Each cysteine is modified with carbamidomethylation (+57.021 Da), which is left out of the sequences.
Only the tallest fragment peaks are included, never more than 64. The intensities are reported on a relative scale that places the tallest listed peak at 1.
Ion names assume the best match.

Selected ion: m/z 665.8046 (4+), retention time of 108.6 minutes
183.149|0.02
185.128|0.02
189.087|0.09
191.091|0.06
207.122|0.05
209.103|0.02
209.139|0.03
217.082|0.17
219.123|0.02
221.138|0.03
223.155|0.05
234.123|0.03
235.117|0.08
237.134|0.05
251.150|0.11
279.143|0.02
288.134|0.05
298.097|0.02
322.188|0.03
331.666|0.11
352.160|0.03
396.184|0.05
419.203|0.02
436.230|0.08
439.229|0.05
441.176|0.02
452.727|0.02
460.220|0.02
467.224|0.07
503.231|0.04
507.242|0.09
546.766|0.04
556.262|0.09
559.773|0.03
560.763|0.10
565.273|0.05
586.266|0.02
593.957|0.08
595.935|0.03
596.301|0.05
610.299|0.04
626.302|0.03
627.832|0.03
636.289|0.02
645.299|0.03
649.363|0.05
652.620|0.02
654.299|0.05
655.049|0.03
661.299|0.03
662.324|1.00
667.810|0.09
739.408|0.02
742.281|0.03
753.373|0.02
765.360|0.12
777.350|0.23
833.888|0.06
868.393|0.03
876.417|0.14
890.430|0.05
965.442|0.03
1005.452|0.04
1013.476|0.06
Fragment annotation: AH internal = 209.103, HV-28 internal = 209.139, HL-28 internal = 223.155, HV internal = 237.134, HL internal = 251.150, b3-18 = 288.134, HC internal = 298.097, y2 = 322.188, y5^2+ = 331.666, HVD internal = 352.160, y3-17 = 419.203, y3 = 436.230, b8^2+ = 441.176, y8^2+ = 507.242, y13^3+ = 556.262, y4 = 565.273, y14^3+ = 593.957, y10^2+ = 627.832, y5-17 = 645.299, p-18^4+ = 661.299, y5 = 662.324, y12^2+ = 765.360, y6 = 777.350, y13^2+ = 833.888, y21^3+ = 868.393, y7 = 876.417, y14^2+ = 890.430, y8 = 1013.476
Putative peptide: GTFAHLSELHCDKLHVDPENFR with a calcium ion in place of two protons (+37.947 Da); the site is not settled [0.90]

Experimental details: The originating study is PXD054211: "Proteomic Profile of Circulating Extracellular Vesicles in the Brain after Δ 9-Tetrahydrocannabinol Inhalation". This one is from Rattus norvegicus. Experimental condition: strain: Wistar; material: cerebrospinal fluid extracellular vesicles; extract: size-exclusion EV isolation, RIPA lysis, tryptic digest. Peptides were produced with trypsin as the protease. The measurements were made on Q Exactive HF-X.